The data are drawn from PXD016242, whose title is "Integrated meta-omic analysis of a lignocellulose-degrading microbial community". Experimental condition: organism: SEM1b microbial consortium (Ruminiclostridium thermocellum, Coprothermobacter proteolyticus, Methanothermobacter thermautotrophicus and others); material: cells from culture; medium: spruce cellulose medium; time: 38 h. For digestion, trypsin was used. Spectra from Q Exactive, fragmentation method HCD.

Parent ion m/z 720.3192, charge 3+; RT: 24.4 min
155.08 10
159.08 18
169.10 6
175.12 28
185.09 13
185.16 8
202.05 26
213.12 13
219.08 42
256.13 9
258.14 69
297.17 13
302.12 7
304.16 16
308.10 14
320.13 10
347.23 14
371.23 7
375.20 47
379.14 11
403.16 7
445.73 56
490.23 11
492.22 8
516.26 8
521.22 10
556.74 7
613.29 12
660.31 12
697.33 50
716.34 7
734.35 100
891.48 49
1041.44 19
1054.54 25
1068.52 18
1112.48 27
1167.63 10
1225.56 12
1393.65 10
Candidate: AM(ox)TTTEDPALAC(triox)RPFDAER (90%)
Modified residues: oxidation on M2 and trioxidation on C12; Formula: C87H139N25O35S2; Monoisotopic mass: 2157.9307 Da; Precursor mass error: +2.4 ppm; Share of listed intensity explained: 66%; Bond coverage: 12 of 18; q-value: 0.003; From protein: 3-oxoacyl-[acyl-carrier-protein] synthase 2 (Cthe_0932, A3DDY7); Location: 207-225; Species: Acetivibrio thermocellus; Order not fixed by the main ion series: A1-M2, T4-D7, P8-A9, P14-F15
Peak annotations: 175.12 y1 | 304.16 y2 | 375.20 y3 | 490.23 y4 | 734.35 y6 | 445.73 y7 2+ | 1041.44 y8 | 521.22 y8 2+ | 1112.48 y9 | 556.74 y9 2+ | 1225.56 y10 | 613.29 y10 2+ | 1393.65 y12 | 697.33 y12 2+ | 219.08 b2 | 320.13 b3 | 716.34 y6-H2O | 155.08 b2-CH4SO | 256.13 b3-CH4SO | 302.12 b3-H2O | 403.16 b4-H2O | 169.10 int(PA) | 308.10 int(C(triox)R) | 379.14 int(AC(triox)R) | 492.22 int(LAC(triox)R) | 516.26 int(RPFD) | 660.31 int(PALAC(triox)R)